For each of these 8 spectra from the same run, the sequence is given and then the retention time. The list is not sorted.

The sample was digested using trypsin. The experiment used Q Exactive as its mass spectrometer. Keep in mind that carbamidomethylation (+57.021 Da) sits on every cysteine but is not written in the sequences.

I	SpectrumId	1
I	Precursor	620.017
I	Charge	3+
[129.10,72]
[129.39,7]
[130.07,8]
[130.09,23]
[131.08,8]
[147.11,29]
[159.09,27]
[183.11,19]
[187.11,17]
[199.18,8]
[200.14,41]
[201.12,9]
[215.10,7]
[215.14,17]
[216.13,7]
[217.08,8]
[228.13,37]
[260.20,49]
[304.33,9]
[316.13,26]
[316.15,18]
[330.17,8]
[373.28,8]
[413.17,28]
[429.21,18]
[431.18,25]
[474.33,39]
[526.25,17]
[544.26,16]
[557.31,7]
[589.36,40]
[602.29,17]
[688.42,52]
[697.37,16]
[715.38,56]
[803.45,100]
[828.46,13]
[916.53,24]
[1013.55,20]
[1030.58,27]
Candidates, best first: {"ASKWELLNLDVDTILK": "98%"}
Marked peaks:
y7: 803.45
y1-18: 129.10
b6: 715.38
y6: 688.42
y2: 260.20
internal LN-28: 200.14
y5: 589.36
y4: 474.33
internal LN: 228.13
y1: 147.11
y9: 1030.58
Imm-W: 159.09
internal WE: 316.13
internal DVDT: 431.18
y8: 916.53
y1-17: 130.09
y9-17: 1013.55
internal VDT: 316.15
internal WEL: 429.21
internal TI: 215.14
b5: 602.29
internal DV-28: 187.11
b6-18: 697.37
b7: 828.46
internal DTI: 330.17
a2: 131.08
y3: 373.28
internal DT: 217.08
internal SK: 216.13
internal DV: 215.10
internal KWEL: 557.31
RT (min): 96.7

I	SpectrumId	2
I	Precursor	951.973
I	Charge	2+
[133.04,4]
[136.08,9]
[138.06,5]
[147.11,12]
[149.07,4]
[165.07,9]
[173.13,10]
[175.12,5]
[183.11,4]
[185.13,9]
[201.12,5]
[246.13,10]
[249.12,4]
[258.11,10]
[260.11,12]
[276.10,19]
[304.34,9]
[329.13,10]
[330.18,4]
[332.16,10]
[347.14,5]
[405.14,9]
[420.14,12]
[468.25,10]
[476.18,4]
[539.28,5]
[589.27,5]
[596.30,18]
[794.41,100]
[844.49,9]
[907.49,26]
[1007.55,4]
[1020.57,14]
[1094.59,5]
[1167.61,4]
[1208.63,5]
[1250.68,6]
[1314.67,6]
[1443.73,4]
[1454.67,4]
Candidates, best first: {"LAM(ox)QEFM(ox)LLPTGASSFK": "99%"}
Marked peaks:
y8: 794.41
y9: 907.49
internal M(ox)Q: 276.10
y6: 596.30
y10: 1020.57
y1: 147.11
b3: 332.16
y4: 468.25
internal QE: 258.11
b2: 185.13
internal M(ox)QE: 405.14
y12: 1314.67
y12-64: 1250.68
internal AM(ox)Q: 347.14
b5: 589.27
y5: 539.28
y13: 1443.73
y11: 1167.61
internal AM(ox)QE: 476.18
Probable co-eluting peptide: MQCLPSTSHCWCVNSYGVELLGTR, charge 3, m/z 952.43; its peaks: y1 175.12, b2 260.11, b3 420.14, y8 844.49, y9 1007.55, y10 1094.59, y11 1208.63
RT (min): 80.9

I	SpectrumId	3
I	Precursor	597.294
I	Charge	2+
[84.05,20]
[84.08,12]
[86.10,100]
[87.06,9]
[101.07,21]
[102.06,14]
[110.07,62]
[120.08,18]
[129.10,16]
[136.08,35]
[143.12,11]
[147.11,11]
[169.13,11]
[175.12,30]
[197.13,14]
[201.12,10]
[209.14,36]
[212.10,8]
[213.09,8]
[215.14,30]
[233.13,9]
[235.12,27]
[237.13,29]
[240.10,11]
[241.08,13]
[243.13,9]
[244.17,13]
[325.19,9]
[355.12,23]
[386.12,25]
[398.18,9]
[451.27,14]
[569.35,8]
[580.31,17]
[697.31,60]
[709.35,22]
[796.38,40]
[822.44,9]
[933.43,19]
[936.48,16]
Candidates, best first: {"QENLEEYLR": "99%"}
Marked peaks:
Imm-L/I: 86.10
Imm-Y: 136.08
y1: 175.12
b3-17: 355.12
y5: 709.35
a1: 101.07
Imm-E-18: 84.05
y4: 580.31
y7: 936.48
Imm-E: 102.06
y3: 451.27
b2-17: 241.08
b2-18: 240.10
y6: 822.44
Imm-N: 87.06
RT (min): 63.9

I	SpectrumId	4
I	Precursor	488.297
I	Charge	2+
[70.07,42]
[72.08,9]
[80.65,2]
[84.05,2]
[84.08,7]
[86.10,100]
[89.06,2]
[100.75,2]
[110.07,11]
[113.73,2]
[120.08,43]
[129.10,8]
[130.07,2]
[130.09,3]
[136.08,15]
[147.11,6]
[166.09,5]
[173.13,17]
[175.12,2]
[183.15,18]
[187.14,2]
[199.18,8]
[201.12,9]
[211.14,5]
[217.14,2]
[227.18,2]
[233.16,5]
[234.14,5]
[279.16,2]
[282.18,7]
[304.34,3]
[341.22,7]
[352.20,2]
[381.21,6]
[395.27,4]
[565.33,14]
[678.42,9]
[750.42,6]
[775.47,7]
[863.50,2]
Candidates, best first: {"ISPLALFSK": "99%"}
Marked peaks:
Imm-L/I: 86.10
Imm-F: 120.08
Imm-P: 70.07
internal PL-28: 183.15
a2: 173.13
y5: 565.33
b2: 201.12
y6: 678.42
y1-18: 129.10
Imm-K-17: 84.08
internal PLA: 282.18
y7: 775.47
y3: 381.21
y1: 147.11
internal PL: 211.14
y2: 234.14
internal PLAL: 395.27
y1-17: 130.09
RT (min): 83.7

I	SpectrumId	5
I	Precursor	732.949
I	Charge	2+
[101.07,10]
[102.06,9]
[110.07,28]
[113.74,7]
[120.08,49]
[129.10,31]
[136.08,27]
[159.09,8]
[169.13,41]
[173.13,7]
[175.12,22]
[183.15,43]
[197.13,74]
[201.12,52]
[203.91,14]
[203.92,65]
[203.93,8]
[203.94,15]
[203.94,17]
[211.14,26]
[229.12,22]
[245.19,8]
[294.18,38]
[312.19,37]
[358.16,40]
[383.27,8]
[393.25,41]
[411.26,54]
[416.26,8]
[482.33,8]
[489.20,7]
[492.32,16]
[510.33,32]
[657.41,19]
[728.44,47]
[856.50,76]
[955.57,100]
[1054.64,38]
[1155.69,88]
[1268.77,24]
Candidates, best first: {"VPITVVQALQAAVR": "99%"}
Marked peaks:
y9: 955.57
y11: 1155.69
y8: 856.50
b2: 197.13
b4: 411.26
internal TV: 201.12
y7: 728.44
internal PI-28: 183.15
a2: 169.13
b4-18: 393.25
y10: 1054.64
internal PIT-18: 294.18
internal PIT: 312.19
b5: 510.33
internal PI: 211.14
y12: 1268.77
y1: 175.12
y6: 657.41
b5-18: 492.32
Imm-Q: 101.07
a4: 383.27
a5: 482.33
y4: 416.26
internal TV-28: 173.13
RT (min): 93.3

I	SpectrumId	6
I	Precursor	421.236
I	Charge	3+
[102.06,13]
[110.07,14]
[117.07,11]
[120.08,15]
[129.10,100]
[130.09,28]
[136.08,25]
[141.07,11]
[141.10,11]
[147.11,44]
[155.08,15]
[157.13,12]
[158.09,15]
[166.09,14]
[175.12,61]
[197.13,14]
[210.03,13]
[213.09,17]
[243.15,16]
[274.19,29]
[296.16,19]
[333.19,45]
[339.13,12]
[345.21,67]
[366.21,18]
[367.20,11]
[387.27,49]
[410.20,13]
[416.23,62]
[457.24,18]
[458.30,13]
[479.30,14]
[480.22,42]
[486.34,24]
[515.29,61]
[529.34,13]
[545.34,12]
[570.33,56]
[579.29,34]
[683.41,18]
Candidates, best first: {"NKVDLIVM(ox)GTR": "99%"}
Marked peaks:
y4-64: 416.23
y5-64: 515.29
y1: 175.12
b5: 570.33
y3: 333.19
y4: 480.22
y5: 579.29
b6: 683.41
b4: 457.24
b2: 243.15
y1-17: 158.09
RT (min): 44.3

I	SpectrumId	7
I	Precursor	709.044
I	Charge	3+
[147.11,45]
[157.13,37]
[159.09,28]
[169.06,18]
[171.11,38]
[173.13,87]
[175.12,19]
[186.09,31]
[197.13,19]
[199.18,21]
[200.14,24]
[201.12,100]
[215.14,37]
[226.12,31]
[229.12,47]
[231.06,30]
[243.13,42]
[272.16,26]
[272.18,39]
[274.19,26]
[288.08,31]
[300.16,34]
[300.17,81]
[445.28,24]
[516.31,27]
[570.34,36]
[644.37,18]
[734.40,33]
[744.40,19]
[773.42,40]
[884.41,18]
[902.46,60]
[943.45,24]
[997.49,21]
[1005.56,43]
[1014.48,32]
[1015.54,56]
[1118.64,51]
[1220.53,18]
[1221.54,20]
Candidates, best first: {"SLDNPQTAGLILEEQANALK": "99%"}
Marked peaks:
b2: 201.12
a2: 173.13
y8: 902.46
y9: 1015.54
y1: 147.11
y7: 773.42
y5: 516.31
y4: 445.28
b10: 997.49
b9: 884.41
y6: 644.37
RT (min): 85.8

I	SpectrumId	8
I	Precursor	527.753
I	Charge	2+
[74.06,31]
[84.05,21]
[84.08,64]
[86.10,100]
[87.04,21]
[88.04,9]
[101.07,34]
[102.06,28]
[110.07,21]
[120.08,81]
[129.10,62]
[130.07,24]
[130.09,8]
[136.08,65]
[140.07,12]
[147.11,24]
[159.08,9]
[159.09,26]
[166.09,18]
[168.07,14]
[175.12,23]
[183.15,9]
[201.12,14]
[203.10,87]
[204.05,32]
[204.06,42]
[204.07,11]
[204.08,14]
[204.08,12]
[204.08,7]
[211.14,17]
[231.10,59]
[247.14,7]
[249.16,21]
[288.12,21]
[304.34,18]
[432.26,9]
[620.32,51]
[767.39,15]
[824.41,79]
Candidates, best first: {"TEGFGMSGLR": "99%"}
Marked peaks:
Imm-L/I: 86.10
a2: 203.10
Imm-F: 120.08
y8: 824.41
b2: 231.10
y6: 620.32
a1: 74.06
Imm-E: 102.06
y1: 175.12
Imm-E-18: 84.05
b3: 288.12
y7: 767.39
y4: 432.26
RT (min): 56.6